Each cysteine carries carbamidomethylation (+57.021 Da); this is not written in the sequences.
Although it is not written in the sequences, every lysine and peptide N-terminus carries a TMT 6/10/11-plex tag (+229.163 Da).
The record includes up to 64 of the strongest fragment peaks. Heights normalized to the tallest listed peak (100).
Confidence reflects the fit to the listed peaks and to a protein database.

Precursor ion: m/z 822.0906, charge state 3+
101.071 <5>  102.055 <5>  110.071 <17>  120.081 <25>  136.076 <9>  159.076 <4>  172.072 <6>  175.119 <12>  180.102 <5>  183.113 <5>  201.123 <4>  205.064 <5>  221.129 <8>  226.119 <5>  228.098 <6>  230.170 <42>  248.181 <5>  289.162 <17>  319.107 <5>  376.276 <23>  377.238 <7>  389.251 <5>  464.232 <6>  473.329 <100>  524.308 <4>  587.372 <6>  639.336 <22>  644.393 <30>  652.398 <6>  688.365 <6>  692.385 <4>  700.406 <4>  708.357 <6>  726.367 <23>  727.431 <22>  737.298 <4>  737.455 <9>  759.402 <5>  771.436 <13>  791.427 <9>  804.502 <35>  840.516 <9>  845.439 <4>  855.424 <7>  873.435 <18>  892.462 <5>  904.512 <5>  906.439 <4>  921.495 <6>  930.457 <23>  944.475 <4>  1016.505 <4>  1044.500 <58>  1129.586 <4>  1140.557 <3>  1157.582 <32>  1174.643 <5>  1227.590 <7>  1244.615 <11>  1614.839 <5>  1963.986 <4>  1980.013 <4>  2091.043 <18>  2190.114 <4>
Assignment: FFDSFGNLSSASAIM[Oxidation]GNPK, probability 99%
PTMs: oxidation on M15
Chemical formula: C105[13C]8H172N24[15N]2O33S
Calculated mass: 2463.2510 Da
Mass error: -0.4 ppm
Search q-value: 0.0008
Order not shown by the fragments: S10-A13
What each peak is: imm F at 120.08; int. SA at 159.08; int. GN at 172.07; int. LS-H2O at 183.11; int. LS at 201.12; int. M[Oxidation]G at 205.06; whole tag at 230.17; int. M[Oxidation]GN at 319.11; y1 at 376.28; b1 at 377.24; y2 at 473.33; b2 at 524.31; y3 at 587.37; b3 at 639.34; y4 at 644.39; b4-H2O at 708.36; b4 at 726.37; y5-CH4SO at 727.43; y13-NH3 2+ at 759.40; y5 at 791.43; y6-CH4SO at 840.52; a5 at 845.44; b5-H2O at 855.42; b5 at 873.44; y6 at 904.51; b6 at 930.46; a7 at 1016.51; b7 at 1044.50; a8 at 1129.59; b8-NH3 at 1140.56; b8 at 1157.58; b9-NH3 at 1227.59; b9 at 1244.62

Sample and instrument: Species: Homo sapiens. Conditions of this sample: material: esophageal biopsy; multiplexed: Barrett's esophagus, paired adjacent normal and non-Barrett's control biopsies. Cleavage enzyme: trypsin. The peptides were measured on Q Exactive HF-X. The peak lists were processed by MaxQuant, which moves fragments of known charge to their 1+ m/z.